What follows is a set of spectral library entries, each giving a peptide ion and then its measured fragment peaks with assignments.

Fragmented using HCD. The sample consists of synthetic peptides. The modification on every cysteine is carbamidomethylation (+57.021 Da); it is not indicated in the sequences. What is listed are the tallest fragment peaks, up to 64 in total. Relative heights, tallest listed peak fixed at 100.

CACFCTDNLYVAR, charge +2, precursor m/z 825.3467
133.0419,19 "a1"
141.0646,7
147.1114,7
175.1174,20 "y1"
178.2193,9
204.0807,29 "a2"
232.0753,47 "b2"
246.1559,65 "y2"
308.1066,9 "internal CF"
310.1736,7
345.2251,51 "y3"
364.1077,8 "a3"
392.1060,100 "b3"
393.1035,7
448.1617,20
457.2374,7
471.2402,7
498.2881,7
508.2877,49 "y4"
511.1741,16 "a4"
536.2700,32
539.1730,30 "b4"
573.3180,7
621.3639,12 "y5"
684.3542,7
695.2982,8
699.1968,15 "b5"
700.8030,12 "y11-H2O²⁺"
702.3783,14
709.8132,91 "y11²⁺"
720.3832,19
735.4049,16 "y6"
745.3133,12
751.8210,7
760.3368,7
760.8383,7
770.8313,14
775.3197,16
775.8072,11
782.8425,7
783.6309,7
789.3972,8
792.8553,12
797.3929,7
807.3950,16
815.8748,20
816.3416,86 "precursor-H2O²⁺"
818.3719,7
850.4380,29 "y7"
951.4916,67 "y8"
952.4769,17
981.4162,7
1014.4490,8
1080.4618,8
1111.5203,98 "y9"
1125.3694,11 "b9-NH3"
1142.3856,19 "b9"
1242.5721,7
1258.5872,94 "y10"
1305.4561,14 "b10"
1389.6010,11
1404.5256,13 "b11"
1418.6161,46 "y11"
1563.6632,9
Confidence: confident

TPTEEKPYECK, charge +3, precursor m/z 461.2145
110.0715,4
129.1023,95 "y1-H2O"
130.0865,11 "y1-NH3"
133.0432,8 "immonium C(cam)"
136.0759,5 "immonium Y"
140.0707,4
147.1130,15 "y1"
153.1023,9
168.0657,4
171.1128,42 "a2"
181.0971,11 "b2-H2O"
185.0921,5
199.1077,25 "b2"
203.1027,28 "internal TE-CO"
213.0871,7 "internal TE-H2O"
231.0975,30 "internal TE"
233.1285,15 "internal PY-CO"
240.1342,35 "internal EK-H2O"
241.0822,5 "internal EE-H2O"
258.1449,5 "internal EK"
259.0919,4 "internal EE"
261.1232,13 "internal PY"
272.1062,3
275.1357,4
282.1433,3 "b3-H2O"
289.1326,10 "y2-H2O"
290.0807,7 "internal EC"
290.1177,6 "y2-NH3"
293.1130,3 "internal YE"
307.1433,66 "y2"
310.1392,9 "internal PTE-H2O"
328.1502,7 "internal PTE"
342.1284,5 "internal TEE-H2O"
348.6547,18 "y5²⁺"
360.1387,8 "internal TEE"
369.1799,4
390.1657,22 "internal PYE"
412.7014,5 "y6²⁺"
418.1751,23 "y3-H2O"
427.5327,8 "y10³⁺"
429.1993,4 "b4"
436.1856,19 "y3"
453.1417,4 "internal YEC"
457.1925,9 "internal PTEE"
468.2172,6 "y7-H2O²⁺"
518.2604,5 "internal EKPY"
522.2068,4
532.7395,12 "y8-H2O²⁺"
541.7430,4 "y8²⁺"
550.1940,11 "internal PYEC"
568.2064,8
583.2646,3 "y9-H2O²⁺"
585.2933,4
592.2691,21 "y9²⁺"
599.2491,29 "y4"
629.2935,3
647.3033,3
678.2924,9 "y5-H2O"
696.3022,100 "y5"
824.3978,13 "y6"
877.4012,4
935.4281,3 "y7-H2O"
953.4389,10 "y7"
1082.4908,3 "y8"
Confidence: confident

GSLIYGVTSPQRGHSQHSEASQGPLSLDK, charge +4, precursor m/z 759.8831
110.0713,14 "immonium H"
129.1022,22 "y1-H2O"
136.0757,21 "immonium Y"
147.1130,19 "y1"
175.1185,10
199.1804,18
201.1233,9 "internal SL"
226.1184,18 "internal PQ"
227.1025,9
240.1341,100 "b3-H2O"
249.1594,12
258.1441,49 "b3"
262.1391,19 "y2"
324.1554,12
343.2340,16 "a4"
371.2294,18 "b4"
403.1984,10
462.2533,14 "y4"
598.3153,49
616.3197,10 "y12²⁺"
638.2971,22
639.2922,12
642.8503,12
711.3676,9
718.3478,10
720.3666,9 "y20³⁺"
729.4163,15 "y7"
749.3704,10 "y21³⁺"
750.8809,9
751.3767,15
751.8596,9
783.0496,17 "y22³⁺"
792.3943,10 "y15²⁺"
816.4069,14
816.9417,18
817.4316,17
829.0798,9
829.4111,20
835.0817,67 "y24³⁺"
862.4154,14
883.4428,18
883.7641,36
889.4404,94 "y17²⁺"
899.5055,17
908.0124,20
916.4352,9
921.9852,22
922.5121,20
927.1449,15 "y26³⁺"
927.4660,26 "y9-NH3"
944.4968,13 "y9"
997.9601,10
1015.5387,11 "y10"
1080.0392,11 "y20²⁺"
1080.5393,22 "y20²⁺ 13C"
1081.0276,16
1103.5267,9
1123.5505,11 "y21²⁺"
1144.5856,10 "y11"
1174.0829,12 "y22²⁺"
1174.5807,20 "y22²⁺ 13C"
1195.6230,23
1231.6198,17 "y12"
1252.6349,10
Confidence: confident